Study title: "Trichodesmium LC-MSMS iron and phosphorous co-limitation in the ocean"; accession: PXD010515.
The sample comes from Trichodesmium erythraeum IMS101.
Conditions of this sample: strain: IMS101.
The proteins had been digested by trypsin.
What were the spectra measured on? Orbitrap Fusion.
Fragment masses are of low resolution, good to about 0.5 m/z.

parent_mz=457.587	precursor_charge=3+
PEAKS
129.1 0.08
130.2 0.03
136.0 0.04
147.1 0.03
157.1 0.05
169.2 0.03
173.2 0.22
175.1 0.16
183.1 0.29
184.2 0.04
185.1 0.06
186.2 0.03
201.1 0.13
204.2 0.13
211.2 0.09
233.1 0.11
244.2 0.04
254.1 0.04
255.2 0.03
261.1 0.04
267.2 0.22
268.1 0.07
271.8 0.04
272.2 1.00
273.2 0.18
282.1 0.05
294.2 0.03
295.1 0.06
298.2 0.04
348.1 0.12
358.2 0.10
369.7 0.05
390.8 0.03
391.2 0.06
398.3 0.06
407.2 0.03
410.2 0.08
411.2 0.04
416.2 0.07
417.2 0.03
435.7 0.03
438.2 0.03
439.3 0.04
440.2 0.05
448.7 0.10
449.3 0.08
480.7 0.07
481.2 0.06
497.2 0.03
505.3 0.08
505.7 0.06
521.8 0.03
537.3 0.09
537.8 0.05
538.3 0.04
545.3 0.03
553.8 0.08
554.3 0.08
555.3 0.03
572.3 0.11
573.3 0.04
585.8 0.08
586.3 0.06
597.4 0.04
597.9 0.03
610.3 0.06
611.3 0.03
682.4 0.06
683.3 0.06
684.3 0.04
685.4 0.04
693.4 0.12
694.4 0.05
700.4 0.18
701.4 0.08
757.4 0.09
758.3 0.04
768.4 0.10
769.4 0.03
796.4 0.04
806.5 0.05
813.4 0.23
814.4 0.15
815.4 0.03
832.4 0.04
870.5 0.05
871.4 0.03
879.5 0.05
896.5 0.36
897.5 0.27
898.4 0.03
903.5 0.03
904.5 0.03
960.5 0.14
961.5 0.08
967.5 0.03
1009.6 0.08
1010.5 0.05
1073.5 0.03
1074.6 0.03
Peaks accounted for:
- y1 +K, 147.1
- y2 +G, 204.2
- y4 +PD, 416.2
- y5 +R, 572.3
- y6 +Q, 700.4
- y7 +I, 813.4
- y7(2+), 407.2
- y7(3+), 272.2
- y8 +M(ox), 960.5
- y8(2+), 480.7
- y9 +I, 1073.5
- y9(2+), 537.3
- y10(2+) +P, 585.8
- b2 +IS, 201.1
- b3 +P, 298.2
- y1-H2O, 129.1
- y5-H2O, 554.3
- b2-H2O, 183.1
- a2, 173.2
- y4+i, 417.2
- y5+i, 573.3
- y6+i, 701.4
- y7+i, 814.4
- y8+i, 961.5
Leading candidate: ISPIM(ox)IQRPDGK [0.99]
Modifications: oxidation on M5
Share of listed intensity explained: 41%
Bonds covered: 9 of 11
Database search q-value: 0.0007
Protein's organism: Trichodesmium erythraeum
Neutral mass: 1369.739 Da